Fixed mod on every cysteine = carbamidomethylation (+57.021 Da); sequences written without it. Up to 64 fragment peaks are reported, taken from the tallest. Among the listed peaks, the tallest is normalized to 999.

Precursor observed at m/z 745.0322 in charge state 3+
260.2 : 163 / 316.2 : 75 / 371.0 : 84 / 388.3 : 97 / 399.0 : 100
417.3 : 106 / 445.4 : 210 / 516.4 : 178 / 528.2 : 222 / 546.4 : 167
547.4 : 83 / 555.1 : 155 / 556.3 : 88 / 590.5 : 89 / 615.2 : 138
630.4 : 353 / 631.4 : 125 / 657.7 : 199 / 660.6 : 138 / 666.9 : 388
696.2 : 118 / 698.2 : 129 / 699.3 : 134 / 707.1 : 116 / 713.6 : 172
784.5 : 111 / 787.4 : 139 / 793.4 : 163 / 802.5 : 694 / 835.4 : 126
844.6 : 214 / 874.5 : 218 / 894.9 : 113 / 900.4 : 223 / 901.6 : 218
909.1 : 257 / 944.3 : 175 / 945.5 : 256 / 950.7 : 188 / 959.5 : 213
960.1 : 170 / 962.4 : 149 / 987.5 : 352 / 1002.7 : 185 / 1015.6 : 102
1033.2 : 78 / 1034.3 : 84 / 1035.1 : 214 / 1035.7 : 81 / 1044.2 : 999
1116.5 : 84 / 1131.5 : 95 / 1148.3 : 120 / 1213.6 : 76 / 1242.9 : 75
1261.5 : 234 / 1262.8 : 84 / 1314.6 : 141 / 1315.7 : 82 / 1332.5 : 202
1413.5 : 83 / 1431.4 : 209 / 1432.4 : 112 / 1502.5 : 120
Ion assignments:
y(2)	260.2
b(3)	316.2
y(3)	388.3
b(4)	417.3
y(4)	445.4
y(5)	516.4
b(5)-H2O	528.2
b(5)	546.4
y(6)	630.4
b(13)²⁺	666.9
y(8)-H2O	784.5
y(16)²⁺	787.4
b(16)-H2O²⁺	793.4
y(8)	802.5
y(17)²⁺	844.6
b(18)²⁺	894.9
y(9)	901.6
y(18)²⁺	909.1
b(9)-H2O	944.3
y(19)²⁺	959.5
b(9)	962.4
b(20)²⁺	987.5
b(10)	1033.2
b(21)-H2O²⁺	1035.1
b(21)²⁺	1044.2
b(12)	1261.5
b(13)-H2O	1314.6
b(13)-H2O+i	1315.7
b(13)	1332.5
Best match: (ac)-SGETEDSTIADIAVATNAGQIK [80%]
Neutral mass: 2232.075 Da

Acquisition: The sample was taken from Bacillus subtilis subsp. subtilis str. 168. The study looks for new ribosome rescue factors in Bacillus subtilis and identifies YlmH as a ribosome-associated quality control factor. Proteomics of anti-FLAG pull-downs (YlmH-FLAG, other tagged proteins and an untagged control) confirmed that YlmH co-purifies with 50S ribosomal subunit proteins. Experimental condition: strain: 168; material: cells; medium: LB; extract: anti-FLAG affinity pull-down, in-gel tryptic digest. Digestion protease: trypsin. Instrument for these spectra: Q Exactive Plus. Fragment masses are of low resolution, good to about 0.5 m/z.